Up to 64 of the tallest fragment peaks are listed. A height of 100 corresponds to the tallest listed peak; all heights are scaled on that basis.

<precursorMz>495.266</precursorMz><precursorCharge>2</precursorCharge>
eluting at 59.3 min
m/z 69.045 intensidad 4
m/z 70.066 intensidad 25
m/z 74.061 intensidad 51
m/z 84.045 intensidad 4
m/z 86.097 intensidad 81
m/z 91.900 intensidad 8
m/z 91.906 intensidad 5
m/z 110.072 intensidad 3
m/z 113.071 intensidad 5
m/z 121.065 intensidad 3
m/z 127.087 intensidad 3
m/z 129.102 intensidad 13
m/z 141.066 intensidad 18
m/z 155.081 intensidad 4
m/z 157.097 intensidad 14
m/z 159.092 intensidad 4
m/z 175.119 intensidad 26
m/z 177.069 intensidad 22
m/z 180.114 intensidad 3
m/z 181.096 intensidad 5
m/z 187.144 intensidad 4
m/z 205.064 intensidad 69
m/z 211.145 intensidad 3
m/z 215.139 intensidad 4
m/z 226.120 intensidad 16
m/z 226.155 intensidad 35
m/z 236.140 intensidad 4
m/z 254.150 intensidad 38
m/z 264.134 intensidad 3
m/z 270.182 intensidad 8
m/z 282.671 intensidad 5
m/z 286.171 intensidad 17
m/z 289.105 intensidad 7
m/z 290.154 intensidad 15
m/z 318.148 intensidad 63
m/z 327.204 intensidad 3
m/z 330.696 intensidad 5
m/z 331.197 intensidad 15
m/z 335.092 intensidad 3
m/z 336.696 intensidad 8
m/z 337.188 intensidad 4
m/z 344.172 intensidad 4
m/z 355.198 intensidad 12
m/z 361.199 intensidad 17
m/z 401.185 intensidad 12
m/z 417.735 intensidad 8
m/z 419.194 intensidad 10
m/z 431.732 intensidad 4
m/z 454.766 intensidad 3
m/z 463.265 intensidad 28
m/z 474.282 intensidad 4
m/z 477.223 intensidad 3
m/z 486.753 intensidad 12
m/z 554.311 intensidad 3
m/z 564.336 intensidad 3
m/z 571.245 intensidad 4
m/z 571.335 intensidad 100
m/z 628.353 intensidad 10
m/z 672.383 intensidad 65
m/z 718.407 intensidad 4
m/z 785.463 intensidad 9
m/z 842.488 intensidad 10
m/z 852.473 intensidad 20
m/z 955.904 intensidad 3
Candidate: M(ox)GLTPLWR
Probability correct: 0.99
Modifications: oxidation on M1
Monoisotopic mass: 988.5164 Da
Bond coverage: 7 of 7
Organism: Homo sapiens
Measured neutral mass: 988.517 Da
Residues the ladder does not order: none
Assigned peaks: imm(P) = 70.066 | imm(T) = 74.061 | imm(L/I) = 86.097 | b2-CH4SO = 141.066 | imm(W) = 159.092 | y1 = 175.119 | a2 = 177.069 | int(LT-CO) = 187.144 | b2 = 205.064 | int(PL) = 211.145 | int(LT) = 215.139 | b3-CH4SO = 254.150 | y4++ = 286.171 | a3 = 290.154 | b3 = 318.148 | y5++ = 336.696 | y2-NH3 = 344.172 | b4-CH4SO = 355.198 | y2 = 361.199 | b4-H2O = 401.185 | b4 = 419.194 | precursor-CH4SO++ = 463.265 | y3 = 474.282 | precursor-NH3++ = 486.753 | y4-NH3 = 554.311 | y4 = 571.335 | y5 = 672.383 | y6 = 785.463 | y7 = 842.488

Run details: Organism(s): Homo sapiens. The proteins were cleaved with trypsin. Fragmentation: HCD.